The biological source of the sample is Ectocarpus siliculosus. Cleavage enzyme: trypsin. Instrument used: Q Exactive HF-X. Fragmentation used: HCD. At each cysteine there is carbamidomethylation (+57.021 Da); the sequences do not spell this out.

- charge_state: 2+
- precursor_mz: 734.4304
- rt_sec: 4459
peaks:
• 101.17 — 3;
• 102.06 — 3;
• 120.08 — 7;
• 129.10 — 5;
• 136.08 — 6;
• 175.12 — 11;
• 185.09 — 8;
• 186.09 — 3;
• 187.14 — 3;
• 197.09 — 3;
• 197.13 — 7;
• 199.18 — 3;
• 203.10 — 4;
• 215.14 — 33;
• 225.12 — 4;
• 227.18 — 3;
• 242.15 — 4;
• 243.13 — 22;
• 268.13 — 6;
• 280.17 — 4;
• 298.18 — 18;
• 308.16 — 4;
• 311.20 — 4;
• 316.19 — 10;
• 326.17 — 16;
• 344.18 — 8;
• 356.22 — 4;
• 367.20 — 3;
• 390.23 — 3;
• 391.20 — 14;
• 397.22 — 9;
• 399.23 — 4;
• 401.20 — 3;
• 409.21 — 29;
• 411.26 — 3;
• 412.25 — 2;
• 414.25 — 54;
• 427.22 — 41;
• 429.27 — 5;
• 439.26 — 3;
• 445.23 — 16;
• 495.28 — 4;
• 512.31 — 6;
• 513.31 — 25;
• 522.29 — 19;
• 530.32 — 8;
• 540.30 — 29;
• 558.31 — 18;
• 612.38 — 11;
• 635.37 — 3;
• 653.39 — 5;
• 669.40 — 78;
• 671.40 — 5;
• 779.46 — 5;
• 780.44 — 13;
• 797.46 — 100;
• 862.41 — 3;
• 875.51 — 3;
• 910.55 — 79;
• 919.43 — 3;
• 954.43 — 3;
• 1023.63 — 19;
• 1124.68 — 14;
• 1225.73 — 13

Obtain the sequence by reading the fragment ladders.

The neutral mass of the precursor (m/z 734.4304, 2+) is 1466.846 Da.

y ladder, read from the C-terminal end, beginning with water plus a proton (19.018):
y1 175.12: +156.10 = R
y ion 414.25: +239.13 = residues not identified by this step
y ion 513.31: +99.06 = V
y ion 612.38: +99.07 = V
y ion 669.40: +57.02 = G
y ion 797.46: +128.06 = Q
y ion 910.55: +113.09 = L/I
y ion 1023.63: +113.08 = L/I
y ion 1124.68: +101.05 = T
y ion 1225.73: +101.05 = T
Remaining mass between the last y ion and MH+: 242.12 = tentatively E + L/I, or K + N, order unknown

b ions in order from the N-terminus, measured from a proton (1.007):
b2 243.13: +242.12 = tentatively E + L/I, or K + N, order unknown
b3 344.18: +101.05 = T
b4 445.23: +101.05 = T
b5 558.31: +113.08 = L/I
b6 671.40: +113.09 = L/I

Reading, N- to C-terminus: {242.12}TTLLQGVV{239.13}R (unresolved stretches are given as masses). Leu and Ile weigh the same, so both are written L.

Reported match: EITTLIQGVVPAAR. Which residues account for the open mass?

EI weighs 242.127, for the gap of 242.12.
PAA weighs 239.127, for the gap of 239.13.
The whole peptide comes to 1466.846 Da, against 1466.846 measured.

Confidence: 99%
Assigned peaks:
102.06 → a1
175.12 → y1
185.09 → int(TT-H2O)
186.09 → int(QG)
197.13 → int(VP)
199.18 → int(LI-CO)
203.10 → int(TT)
215.14 → a2
225.12 → b2-H2O
227.18 → int(LI)
242.15 → int(IQ)
243.13 → b2
316.19 → a3
326.17 → b3-H2O
344.18 → b3
397.22 → y4-NH3
399.23 → y8(2+)
414.25 → y4
427.22 → b4-H2O
429.27 → int(ITTL)
445.23 → b4
513.31 → y5
530.32 → a5
540.30 → b5-H2O
558.31 → b5
612.38 → y6
653.39 → b6-H2O
669.40 → y7
671.40 → b6
780.44 → y8-NH3
797.46 → y8
910.55 → y9
1023.63 → y10
1124.68 → y11
1225.73 → y12